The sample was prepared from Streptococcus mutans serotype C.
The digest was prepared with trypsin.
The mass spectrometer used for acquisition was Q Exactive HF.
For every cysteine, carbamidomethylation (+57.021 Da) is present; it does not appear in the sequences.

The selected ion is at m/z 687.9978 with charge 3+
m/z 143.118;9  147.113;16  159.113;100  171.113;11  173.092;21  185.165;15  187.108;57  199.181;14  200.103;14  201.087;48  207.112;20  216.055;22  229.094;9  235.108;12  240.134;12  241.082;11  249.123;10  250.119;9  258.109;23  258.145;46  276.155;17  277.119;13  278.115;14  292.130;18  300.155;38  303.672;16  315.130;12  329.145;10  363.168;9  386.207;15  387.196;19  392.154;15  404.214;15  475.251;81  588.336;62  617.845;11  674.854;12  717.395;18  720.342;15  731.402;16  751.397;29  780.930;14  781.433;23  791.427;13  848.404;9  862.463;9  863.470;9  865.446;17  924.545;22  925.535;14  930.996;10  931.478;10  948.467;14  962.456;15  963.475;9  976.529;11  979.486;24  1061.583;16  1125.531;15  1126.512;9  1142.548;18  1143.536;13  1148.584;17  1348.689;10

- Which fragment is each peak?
    143.12 internal-VA-28
  147.11 y_1
  159.11 a_2
  171.11 internal-VA
  187.11 b_2
  200.10 internal-AQ
  207.11 internal-AY-28
  229.09 internal-NN
  235.11 internal-AY
  240.13 b_3-18
  250.12 internal-YN-28
  258.11 internal-QE
  258.15 b_3
  276.16 y_2
  278.12 internal-YN
  292.13 internal-YQ
  329.15 internal-AQE
  363.17 internal-AYQ
  386.21 y_3-18
  392.15 internal-YNN
  404.21 y_3
  475.25 y_4
  588.34 y_5
  751.40 y_6
  865.45 y_7
  962.46 y_8-17
  979.49 y_8
  1125.53 y_9-17
  1142.55 y_9

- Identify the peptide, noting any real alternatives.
  SVAYQEELYNNYIAQEK, near certain, 99%